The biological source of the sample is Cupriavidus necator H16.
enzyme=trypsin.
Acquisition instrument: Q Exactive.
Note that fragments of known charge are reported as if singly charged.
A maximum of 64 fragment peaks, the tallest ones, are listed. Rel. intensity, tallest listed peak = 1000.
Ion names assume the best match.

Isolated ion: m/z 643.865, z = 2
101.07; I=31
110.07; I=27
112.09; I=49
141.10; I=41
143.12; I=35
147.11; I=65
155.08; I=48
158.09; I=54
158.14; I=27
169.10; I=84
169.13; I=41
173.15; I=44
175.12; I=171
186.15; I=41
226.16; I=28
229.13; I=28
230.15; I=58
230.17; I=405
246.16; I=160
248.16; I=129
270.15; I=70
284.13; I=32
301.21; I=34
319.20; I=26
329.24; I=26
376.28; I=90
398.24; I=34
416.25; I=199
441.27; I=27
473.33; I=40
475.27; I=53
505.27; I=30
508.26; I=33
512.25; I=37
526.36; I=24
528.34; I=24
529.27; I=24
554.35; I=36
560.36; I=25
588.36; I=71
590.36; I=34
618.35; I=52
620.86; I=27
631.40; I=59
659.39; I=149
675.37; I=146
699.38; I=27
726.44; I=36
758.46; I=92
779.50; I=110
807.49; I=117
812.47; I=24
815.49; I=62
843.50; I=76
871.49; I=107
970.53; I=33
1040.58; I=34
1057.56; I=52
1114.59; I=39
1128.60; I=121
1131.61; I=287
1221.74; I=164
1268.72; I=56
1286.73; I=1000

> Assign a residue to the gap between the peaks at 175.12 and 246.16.
The residue matching the gap of 71.04 is alanine (A), residue mass 71.04.

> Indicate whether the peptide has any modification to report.
Yes, the peptide carries a TMT 6/10/11-plex tag on the N-terminus.

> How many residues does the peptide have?
Residue count: 11.

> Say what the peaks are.
175.12 y1
246.16 y2
529.27 y5
699.38 y7
812.47 y8
970.53 y10
475.27 b3
588.36 b4
659.39 b5
758.46 b6
815.49 b7
158.09 y1-17
229.13 y2-17
512.25 y5-17
560.36 a4
631.40 a5
1286.73 prec
112.09 imm. R-17
230.17 whole tag

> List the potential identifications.
* [TMT6plex]-SGTLAVGPEAR (confident, 99%)

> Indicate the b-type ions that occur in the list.
b3, b4, b5, b6 and b7.

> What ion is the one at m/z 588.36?
The signal at m/z 588.36 corresponds to b4, namely the first 4 residues (SGTL), charge 1+.